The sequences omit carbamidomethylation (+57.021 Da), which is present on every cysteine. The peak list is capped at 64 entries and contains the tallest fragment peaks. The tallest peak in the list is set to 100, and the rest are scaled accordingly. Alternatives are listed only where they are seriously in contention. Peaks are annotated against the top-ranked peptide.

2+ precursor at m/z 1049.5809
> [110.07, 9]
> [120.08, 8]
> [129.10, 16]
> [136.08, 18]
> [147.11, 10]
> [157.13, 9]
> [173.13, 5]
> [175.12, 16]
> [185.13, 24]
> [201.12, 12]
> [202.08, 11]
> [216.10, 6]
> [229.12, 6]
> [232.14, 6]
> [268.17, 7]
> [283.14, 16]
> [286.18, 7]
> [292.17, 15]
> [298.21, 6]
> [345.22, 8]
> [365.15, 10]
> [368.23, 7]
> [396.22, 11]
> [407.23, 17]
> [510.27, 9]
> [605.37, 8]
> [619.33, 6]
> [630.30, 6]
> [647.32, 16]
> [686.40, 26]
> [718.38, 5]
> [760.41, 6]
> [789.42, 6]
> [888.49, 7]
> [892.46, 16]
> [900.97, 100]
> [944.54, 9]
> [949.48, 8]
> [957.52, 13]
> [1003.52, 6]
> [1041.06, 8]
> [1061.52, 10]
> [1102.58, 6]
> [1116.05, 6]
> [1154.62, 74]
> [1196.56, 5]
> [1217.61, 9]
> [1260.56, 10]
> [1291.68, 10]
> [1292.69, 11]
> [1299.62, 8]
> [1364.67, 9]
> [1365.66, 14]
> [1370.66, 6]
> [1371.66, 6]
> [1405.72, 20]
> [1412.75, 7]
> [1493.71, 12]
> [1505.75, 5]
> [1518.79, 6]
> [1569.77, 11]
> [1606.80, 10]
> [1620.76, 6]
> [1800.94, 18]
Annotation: {"immonium H": 110.07, "a2": 157.13, "y1": 175.12, "b2": 185.13, "y2": 232.14, "internal-PAN": 283.14, "b3": 298.21, "y3": 345.22, "internal-IPAN": 396.22, "internal-PANIN": 510.27, "internal-PANINH": 647.32, "y6": 686.40, "y16-NH3²⁺": 892.46, "y16²⁺": 900.97, "b9": 944.54, "y17²⁺": 957.52, "prec-NH3²⁺": 1041.06, "y10": 1154.62, "y11": 1291.68, "y11 M+1": 1292.69, "y12": 1405.72, "b13": 1412.75, "y16": 1800.94}
Putative IDs:
#1 AIIPANINHPELEPMIIGR	99%
Modified residues: none
Calculated mass: 2097.1405 Da
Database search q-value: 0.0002

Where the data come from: Conditions of this sample: organism: microbial mat metagenome (Epsilon- and Gammaproteobacteria); material: filamentous microbial biofilm; setting: shallow-water marine gas vent, about 3 m depth; extract: total protein, Laemmli buffer and urea, in-gel trypsin digest; method: label-free nanoLC-MS/MS, C18, Q Exactive HF, data-dependent acquisition. Protein cleavage by trypsin.